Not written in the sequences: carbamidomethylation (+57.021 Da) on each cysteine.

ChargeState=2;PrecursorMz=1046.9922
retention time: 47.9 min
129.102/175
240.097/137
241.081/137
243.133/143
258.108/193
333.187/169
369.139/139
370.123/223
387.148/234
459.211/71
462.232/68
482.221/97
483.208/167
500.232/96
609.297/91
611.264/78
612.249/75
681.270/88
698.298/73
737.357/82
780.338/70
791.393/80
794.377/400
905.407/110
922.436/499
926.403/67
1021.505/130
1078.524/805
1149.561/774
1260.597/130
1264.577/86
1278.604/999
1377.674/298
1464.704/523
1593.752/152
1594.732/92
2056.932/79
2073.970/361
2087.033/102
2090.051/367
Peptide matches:
1. QEELESVEAGVQGGAFEGTR [99%]
Molecular formula: C87H137N25O35
Calculated mass: 2091.9709 Da
Error: -0.5 ppm
Bonds covered: 15 of 19
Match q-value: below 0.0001
Protein: EH domain-containing protein 2 (Ehd2, Q8BH64)
Location: 399-418
Measured neutral mass: 2091.970 Da
Peak identities: 1278.60 (y13), 1078.52 (y11), 1149.56 (y12), 1464.70 (y15), 922.44 (y9), 794.38 (y8), 1377.67 (y14), 387.15 (b3), 370.12 (b3-NH3), 258.11 (b2), 333.19 (y3), 483.21 (b4-NH3), 1593.75 (y16), 243.13 (int EL), 369.14 (b3-H2O), 241.08 (b2-NH3), 240.10 (b2-H2O), 1260.60 (y13-H2O), 1021.51 (y10), 905.41 (y9-NH3), 482.22 (b4-H2O), 500.23 (b4), 609.30 (y5), 737.36 (y7), 611.26 (b5-H2O), 612.25 (b5-NH3), 698.30 (b6-H2O), 462.23 (y4), 926.40 (b8-H2O)

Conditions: Derived from Mus musculus. The study characterises a CRISPR-edited mouse carrying the titin A178D missense variant, which is linked to non-compaction and dilated cardiomyopathy, to find the disease mechanism. Unsupervised proteomics compared hearts from wild-type and homozygous A178D littermates, with the myofilament and cytoplasmic protein fractions analysed separately. Conditions of this sample: material: heart. Protein cleavage by trypsin. The spectra were recorded on Q Exactive.